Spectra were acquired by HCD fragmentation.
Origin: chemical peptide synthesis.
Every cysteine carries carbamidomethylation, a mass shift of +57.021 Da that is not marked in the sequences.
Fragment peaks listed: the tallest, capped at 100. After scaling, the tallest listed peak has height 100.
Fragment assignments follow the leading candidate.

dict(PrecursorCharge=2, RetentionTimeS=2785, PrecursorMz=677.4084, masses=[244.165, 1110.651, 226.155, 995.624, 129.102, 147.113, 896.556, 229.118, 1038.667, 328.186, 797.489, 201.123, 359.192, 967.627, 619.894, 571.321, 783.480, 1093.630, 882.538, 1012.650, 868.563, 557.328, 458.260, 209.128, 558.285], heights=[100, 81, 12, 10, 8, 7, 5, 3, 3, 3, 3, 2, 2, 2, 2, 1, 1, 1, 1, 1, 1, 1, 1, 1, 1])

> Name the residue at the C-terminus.
Lysine, symbol K.

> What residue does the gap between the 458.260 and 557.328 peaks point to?
The step is 99.068; valine (V) has residue mass 99.068 and matches it.

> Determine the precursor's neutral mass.
A neutral mass of 1352.802 Da follows from (m/z − 1.00728) × 2.

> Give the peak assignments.
y2 = 244.165, b10 = 1110.651, y2-H2O = 226.155, b9 = 995.624, y1-H2O = 129.102, y1 = 147.113, b8 = 896.556, b2 = 229.118, b3 = 328.186, b7 = 797.489, a2 = 201.123, y3 = 359.192, a9 = 967.627, y11++ = 619.894, b5 = 571.321, b10-NH3 = 1093.630, a8 = 868.563, y5 = 557.328, y4 = 458.260

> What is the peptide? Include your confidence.
DLVSRLLVVDPK
Confidence: 0.99

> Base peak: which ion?
The identity of the m/z 244.165 peak is y2: the last 2 residues (PK), charge 1+.

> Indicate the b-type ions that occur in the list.
b2, b3, b5, b7, b8, b9 and b10.